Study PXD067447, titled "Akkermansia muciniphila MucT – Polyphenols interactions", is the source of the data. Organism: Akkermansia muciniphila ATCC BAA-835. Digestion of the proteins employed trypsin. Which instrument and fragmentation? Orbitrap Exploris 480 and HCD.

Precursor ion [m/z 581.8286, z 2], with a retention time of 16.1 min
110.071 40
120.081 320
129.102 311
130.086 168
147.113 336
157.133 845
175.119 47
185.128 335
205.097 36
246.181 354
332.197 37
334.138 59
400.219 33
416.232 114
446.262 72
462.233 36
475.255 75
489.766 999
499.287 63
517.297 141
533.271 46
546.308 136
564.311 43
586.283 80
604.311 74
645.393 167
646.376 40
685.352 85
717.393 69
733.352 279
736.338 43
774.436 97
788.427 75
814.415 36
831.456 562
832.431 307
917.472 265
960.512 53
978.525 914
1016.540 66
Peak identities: y1+ (147.113) | y2+ (246.181) | y4+ (446.262) | y5+ (517.297) | y6+ (645.393) | y7+ (774.436) | y8+ (831.456) | y8++ (416.232) | y9+ (978.525) | y9++ (489.766) | y10++ (546.308) | b2+ (185.128) | b3+ (332.197) | b7+ (717.393) | b8+ (788.427) | b9+ (917.472) | b10+ (1016.540) | y1-H2O+ (129.102) | y1-NH3+ (130.086) | y5-H2O+ (499.287) | y9-H2O+ (960.512) | a2+ (157.133) | internal FG (205.097) | internal FGE (334.138) | internal EKAA (400.219) | internal FGEK (462.233) | immonium F (120.081)
Hits: {"AIFGEKAAEVK": "firm"}
Elemental formula: C53H87N13O16
Calculated mass: 1161.6394 Da
Error: +2.8 ppm
Intensity explained: 85%
Bonds covered: 10 of 10
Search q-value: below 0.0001
Source protein: DNA-directed RNA polymerase subunit beta (rpoB, B2UQY2)
Residues: 852-862
Species: Akkermansia muciniphila